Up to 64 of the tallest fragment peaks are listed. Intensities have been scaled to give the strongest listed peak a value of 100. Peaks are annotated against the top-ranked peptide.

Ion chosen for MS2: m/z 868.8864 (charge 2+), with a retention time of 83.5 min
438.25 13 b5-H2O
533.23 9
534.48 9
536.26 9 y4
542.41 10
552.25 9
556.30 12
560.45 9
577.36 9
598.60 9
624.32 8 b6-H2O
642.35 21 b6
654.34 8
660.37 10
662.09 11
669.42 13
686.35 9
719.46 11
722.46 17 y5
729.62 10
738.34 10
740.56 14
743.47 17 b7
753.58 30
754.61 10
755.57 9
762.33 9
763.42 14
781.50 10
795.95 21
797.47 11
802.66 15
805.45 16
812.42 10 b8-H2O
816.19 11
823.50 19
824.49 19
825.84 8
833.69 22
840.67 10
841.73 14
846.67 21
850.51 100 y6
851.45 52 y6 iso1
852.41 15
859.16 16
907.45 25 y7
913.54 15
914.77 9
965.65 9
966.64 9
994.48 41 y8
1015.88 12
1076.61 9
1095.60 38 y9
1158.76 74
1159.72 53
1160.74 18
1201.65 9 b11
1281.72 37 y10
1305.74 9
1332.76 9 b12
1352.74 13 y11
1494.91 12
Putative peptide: DPATAWTSGQWMTER 99%
Elemental formula: C75H109N21O25S
Monoisotopic mass: 1735.7624 Da
Precursor error: -2.4 ppm
Bond coverage: 9 of 14
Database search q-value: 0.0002
Source protein: Acyl-CoA dehydrogenase (MXAN_3978, Q1D5B5)
Position in protein: 161-175
Taxon: Myxococcus xanthus
Measured neutral mass: 1735.758 Da

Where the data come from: The sample analysed here came from Myxococcus xanthus DK 1622. Recorded for this sample: strain: DK1622; material: colony cells from interaction zone; medium: CTT agar (1.5%); pairing: wild type with wild type (non-boundary); genotype: wild type. Digestion of the proteins employed trypsin. Which instrument and fragmentation? LTQ Orbitrap Velos and CID. MS2 resolution: low (0.5 m/z tolerance).